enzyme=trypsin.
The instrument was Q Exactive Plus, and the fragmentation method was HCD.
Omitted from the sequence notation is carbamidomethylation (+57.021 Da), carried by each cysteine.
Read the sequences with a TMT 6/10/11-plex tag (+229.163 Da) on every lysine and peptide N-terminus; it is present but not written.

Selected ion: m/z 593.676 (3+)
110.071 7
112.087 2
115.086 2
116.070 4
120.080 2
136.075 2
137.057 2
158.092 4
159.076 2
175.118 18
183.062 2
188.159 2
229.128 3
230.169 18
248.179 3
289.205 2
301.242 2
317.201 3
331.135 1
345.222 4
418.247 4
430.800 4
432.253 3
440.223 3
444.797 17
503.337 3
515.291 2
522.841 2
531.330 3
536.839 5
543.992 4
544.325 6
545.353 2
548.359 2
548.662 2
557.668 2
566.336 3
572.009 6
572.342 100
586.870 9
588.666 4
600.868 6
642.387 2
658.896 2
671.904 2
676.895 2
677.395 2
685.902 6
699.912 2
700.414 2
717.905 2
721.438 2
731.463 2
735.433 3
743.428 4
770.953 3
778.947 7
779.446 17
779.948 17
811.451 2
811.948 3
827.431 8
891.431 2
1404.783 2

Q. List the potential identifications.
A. STIKPSQM(ox)SVAR, high, 99%

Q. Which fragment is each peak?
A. Imm-R-NH3 112.087; y1-NH3+ 158.092; y1+ 175.118; y2-NH3+ 229.128; whole tag 230.169; a1+ 289.205; b1+ 317.201; y3+ 345.222; b2+ 418.247; y4+ 432.253; b4++ 444.797; a3+ 503.337; y5-CH4SO+ 515.291; b3+ 531.330; b6++ 536.839; parent-CH4SO+++ 572.342; b7++ 600.868; b9++ 717.905; y8-CH4SO+ 827.431; y8+ 891.431

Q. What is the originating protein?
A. PAN2-PAN3 deadenylation complex catalytic subunit Pan2 (Pan2, Q8BGF7), residues 997 to 1008.

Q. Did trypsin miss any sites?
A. No.

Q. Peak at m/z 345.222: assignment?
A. The ion y3+ gives the peak at m/z 345.222; it corresponds to the last 3 residues (VAR), charge 1+.